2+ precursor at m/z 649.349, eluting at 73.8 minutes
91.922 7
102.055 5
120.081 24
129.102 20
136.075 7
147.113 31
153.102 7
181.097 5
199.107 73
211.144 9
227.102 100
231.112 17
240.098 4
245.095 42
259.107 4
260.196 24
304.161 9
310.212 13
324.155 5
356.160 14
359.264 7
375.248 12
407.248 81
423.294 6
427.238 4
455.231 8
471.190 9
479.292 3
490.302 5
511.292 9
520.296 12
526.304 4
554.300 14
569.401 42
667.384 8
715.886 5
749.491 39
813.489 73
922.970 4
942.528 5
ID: [-17.0265]-QFPEPM[+15.9949]PLVLK
Match confidence: high, 99%
Modifications: cyclisation to pyroglutamate on the N-terminus and oxidation on M6
Molecular formula: C62H96N12O16S
Calculated mass: 1296.6788 Da
Backbone bonds with an ion: 7 of 10
Organism: Capra hircus
Measured neutral mass: 1296.683 Da
Residues whose order the peaks leave open: Q1-F2, P5-M6, P7-L8
Peaks accounted for:
  227.102 int. PE
  407.248 y7++
  199.107 int. PE-CO
  813.489 y7
  245.095 int. PM[+15.9949]
  569.401 y5
  749.491 y7-CH4SO
  147.113 y1
  260.196 y2
  120.081 imm. F
  129.102 y1-H2O
  231.112 a2
  356.160 b3
  554.300 int. PM[+15.9949]PLV
  310.212 int. PLV
  520.296 y9++
  375.248 y7-CH4SO++
  211.144 int. PL
  471.190 int. PEPM[+15.9949]
  511.292 y9-H2O++
  455.231 int. PM[+15.9949]PL
  667.384 int. PM[+15.9949]PLVL
  359.264 y3
  423.294 int. PLVL
  102.055 imm. E
  942.528 y8
  324.155 int. PEP
  259.107 b2

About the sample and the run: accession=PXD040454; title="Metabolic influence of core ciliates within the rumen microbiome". Sample from Capra hircus. The sample: material: rumen fluid. Proteolysis was carried out with trypsin. The mass spectrometer used for acquisition was Q Exactive HF.